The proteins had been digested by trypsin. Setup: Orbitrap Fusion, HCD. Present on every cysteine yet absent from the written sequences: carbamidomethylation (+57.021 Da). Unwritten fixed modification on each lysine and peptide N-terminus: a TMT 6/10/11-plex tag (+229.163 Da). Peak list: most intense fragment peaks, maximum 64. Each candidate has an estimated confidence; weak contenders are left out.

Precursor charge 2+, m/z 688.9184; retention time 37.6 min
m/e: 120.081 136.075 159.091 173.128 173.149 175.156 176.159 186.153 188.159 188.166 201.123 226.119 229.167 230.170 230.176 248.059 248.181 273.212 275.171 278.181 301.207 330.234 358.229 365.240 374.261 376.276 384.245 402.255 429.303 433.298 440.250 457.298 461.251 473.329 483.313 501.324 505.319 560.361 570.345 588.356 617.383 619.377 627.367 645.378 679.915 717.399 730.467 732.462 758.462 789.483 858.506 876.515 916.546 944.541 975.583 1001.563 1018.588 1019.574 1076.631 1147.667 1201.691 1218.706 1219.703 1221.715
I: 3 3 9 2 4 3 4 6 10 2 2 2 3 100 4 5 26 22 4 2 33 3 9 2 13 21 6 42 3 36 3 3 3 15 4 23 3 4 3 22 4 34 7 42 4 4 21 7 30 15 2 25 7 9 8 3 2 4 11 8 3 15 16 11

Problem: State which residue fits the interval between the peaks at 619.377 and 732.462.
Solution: The gap is 113.085, which matches leucine or isoleucine (L/I), residue mass 113.084.

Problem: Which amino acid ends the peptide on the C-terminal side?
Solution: Lysine [K].

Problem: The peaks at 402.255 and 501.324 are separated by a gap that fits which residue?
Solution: The spacing of 99.069 matches valine (V), whose residue mass is 99.068.

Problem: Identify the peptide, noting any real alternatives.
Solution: ATVSGLWGK (prob. 0.99)

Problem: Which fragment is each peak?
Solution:
m/z 230.170: intact tag
m/z 402.255: b2
m/z 645.378: b5
m/z 433.298: y2
m/z 619.377: y3
m/z 301.207: b1
m/z 758.462: b6
m/z 876.515: y6
m/z 501.324: b3
m/z 273.212: a1
m/z 588.356: b4
m/z 376.276: y1
m/z 730.467: a6
m/z 473.329: a3
m/z 789.483: y5
m/z 374.261: a2
m/z 1076.631: y8
m/z 159.091: W immonium
m/z 944.541: b7
m/z 975.583: y7
m/z 916.546: a7
m/z 627.367: b5-H2O
m/z 732.462: y4
m/z 384.245: b2-H2O
m/z 483.313: b3-H2O
m/z 560.361: a4
m/z 617.383: a5
m/z 679.915: precursor-H2O^2
m/z 1001.563: b8
m/z 570.345: b4-H2O
m/z 173.128: int. TV-CO
m/z 201.123: int. TV
m/z 858.506: y6-H2O

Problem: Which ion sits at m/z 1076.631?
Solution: m/z 1076.631 is identified as y8, representing the last 8 residues (TVSGLWGK), charge 1+.